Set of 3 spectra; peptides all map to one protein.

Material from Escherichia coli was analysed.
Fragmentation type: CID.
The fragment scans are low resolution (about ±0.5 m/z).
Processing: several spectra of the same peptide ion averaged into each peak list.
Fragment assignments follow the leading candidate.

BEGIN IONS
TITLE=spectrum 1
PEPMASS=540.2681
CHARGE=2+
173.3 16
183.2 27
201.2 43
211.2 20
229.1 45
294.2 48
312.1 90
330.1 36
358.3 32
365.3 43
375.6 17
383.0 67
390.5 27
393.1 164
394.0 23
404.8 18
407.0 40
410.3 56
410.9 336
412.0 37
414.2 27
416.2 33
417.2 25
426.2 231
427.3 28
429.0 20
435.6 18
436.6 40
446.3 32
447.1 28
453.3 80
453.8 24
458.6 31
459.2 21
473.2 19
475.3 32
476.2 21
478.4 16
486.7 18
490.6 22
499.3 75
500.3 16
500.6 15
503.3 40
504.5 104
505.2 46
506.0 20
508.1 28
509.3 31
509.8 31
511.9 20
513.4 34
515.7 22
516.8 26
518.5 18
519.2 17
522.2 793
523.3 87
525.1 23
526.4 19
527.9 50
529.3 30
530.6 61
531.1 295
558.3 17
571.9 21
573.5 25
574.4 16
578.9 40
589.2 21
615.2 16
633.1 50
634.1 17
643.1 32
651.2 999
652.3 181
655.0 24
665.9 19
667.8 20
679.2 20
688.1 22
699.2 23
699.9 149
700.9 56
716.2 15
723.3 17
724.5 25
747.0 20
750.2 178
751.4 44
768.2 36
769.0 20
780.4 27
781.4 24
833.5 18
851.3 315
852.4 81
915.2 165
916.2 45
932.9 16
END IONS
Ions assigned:
  294.2 y2
  522.2 y4
  651.2 y5
  750.2 y6
  851.3 y7
  426.2 y7²⁺
  229.1 b2
  330.1 b3
  312.1 b3-H2O
  768.2 b7-H2O
  915.2 b8-H2O
  531.1 precursor-H2O²⁺
  523.3 y4 13C
  652.3 y5 13C
  852.4 y7 13C
  916.2 b8-H2O 13C
Top hit: EVTVEDLM(+15.99)K
Probability: 0.99

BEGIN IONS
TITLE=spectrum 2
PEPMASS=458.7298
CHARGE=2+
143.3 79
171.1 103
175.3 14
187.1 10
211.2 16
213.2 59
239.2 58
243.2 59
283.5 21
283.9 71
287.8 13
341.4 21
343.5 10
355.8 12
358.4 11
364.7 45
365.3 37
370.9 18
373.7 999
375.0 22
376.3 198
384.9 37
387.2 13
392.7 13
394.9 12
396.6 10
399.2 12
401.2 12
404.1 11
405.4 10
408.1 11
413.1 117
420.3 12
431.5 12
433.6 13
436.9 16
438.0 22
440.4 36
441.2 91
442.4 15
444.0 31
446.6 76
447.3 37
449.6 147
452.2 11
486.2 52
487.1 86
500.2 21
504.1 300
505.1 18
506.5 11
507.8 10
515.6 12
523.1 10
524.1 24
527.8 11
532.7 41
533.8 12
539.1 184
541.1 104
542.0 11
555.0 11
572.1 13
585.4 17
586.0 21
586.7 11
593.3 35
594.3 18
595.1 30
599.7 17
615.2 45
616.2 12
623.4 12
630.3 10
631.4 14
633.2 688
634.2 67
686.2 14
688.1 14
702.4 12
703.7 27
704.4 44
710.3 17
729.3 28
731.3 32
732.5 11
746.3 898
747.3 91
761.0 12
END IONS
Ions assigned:
  213.2 y2
  376.3 y3
  504.1 y4
  633.2 y5
  746.3 y6
  373.7 y6²⁺
  171.1 b2
  413.1 b4
  541.1 b5
  704.4 b6
  486.2 y4-H2O
  487.1 y4-NH3
  615.2 y5-H2O
  729.3 y6-NH3
  449.6 precursor-H2O²⁺
  505.1 y4 13C
  542.0 b5 13C
  616.2 y5-H2O 13C
  634.2 y5 13C
  747.3 y6 13C
Top hit: GILEQYGH
Probability: 0.99

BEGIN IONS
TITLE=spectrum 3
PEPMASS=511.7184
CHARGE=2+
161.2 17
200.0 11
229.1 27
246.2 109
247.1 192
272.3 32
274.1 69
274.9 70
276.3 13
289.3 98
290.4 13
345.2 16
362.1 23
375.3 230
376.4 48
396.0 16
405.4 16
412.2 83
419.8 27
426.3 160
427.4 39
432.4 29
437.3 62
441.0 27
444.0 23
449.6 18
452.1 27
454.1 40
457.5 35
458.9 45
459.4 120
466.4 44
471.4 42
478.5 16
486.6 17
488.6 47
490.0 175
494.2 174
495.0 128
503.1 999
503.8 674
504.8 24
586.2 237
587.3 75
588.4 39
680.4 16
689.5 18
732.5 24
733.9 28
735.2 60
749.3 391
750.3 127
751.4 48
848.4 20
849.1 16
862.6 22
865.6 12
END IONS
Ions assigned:
  289.3 y2
  426.3 y3
  586.2 y4
  749.3 y5
  375.3 y5²⁺
  862.6 y6
  274.1 b2
  437.3 b3
  848.4 b6
  272.3 y2-NH3
  246.2 a2
  503.1 precursor-H2O²⁺
  427.4 y3 13C
  587.3 y4 13C
  750.3 y5 13C
Top hit: C(+57.02)LYC(+57.02)HNR
Probability: 0.99

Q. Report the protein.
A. Pyruvate formate-lyase 1-activating enzyme (pflA, P0A9N4).

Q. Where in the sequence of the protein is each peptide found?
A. CLYCHNR (34-40), EVTVEDLMK (50-58), GILEQYGH (235-242).

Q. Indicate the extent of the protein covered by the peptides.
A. 10% of the sequence (24 out of 246 residues).